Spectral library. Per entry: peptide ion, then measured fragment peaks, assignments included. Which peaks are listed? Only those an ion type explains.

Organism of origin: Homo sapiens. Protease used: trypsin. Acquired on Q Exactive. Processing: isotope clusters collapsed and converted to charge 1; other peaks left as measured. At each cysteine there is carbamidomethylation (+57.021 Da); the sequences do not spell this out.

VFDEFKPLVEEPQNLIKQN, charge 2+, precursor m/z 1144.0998
219.148/221 <a2>
243.108/218 <y2-H2O>
244.093/139 <y2-NH3>
245.076/295 <int DE>
247.144/216 <b2>
261.119/208 <y2>
276.171/316 <int FK>
340.160/248 <int PQN>
362.170/356 <b3>
372.188/134 <y3-NH3>
389.213/765 <y3>
392.145/462 <int FDE>
453.245/170 <int PQNL>
463.219/226 <a4>
491.213/643 <b4>
502.297/132 <y4>
539.213/206 <int FDEF>
566.326/153 <int PQNLI>
568.298/166 <int PLVEE>
610.289/228 <a5>
638.281/287 <b5>
766.376/129 <b6>
954.539/313 <y8>
1075.585/185 <b9>
1212.612/160 <y10>
1333.671/476 <b11>
1504.795/206 <y13-NH3>
1521.821/999 <y13>
1785.908/371 <b15>
2155.141/169 <b18>
Match probability: 99%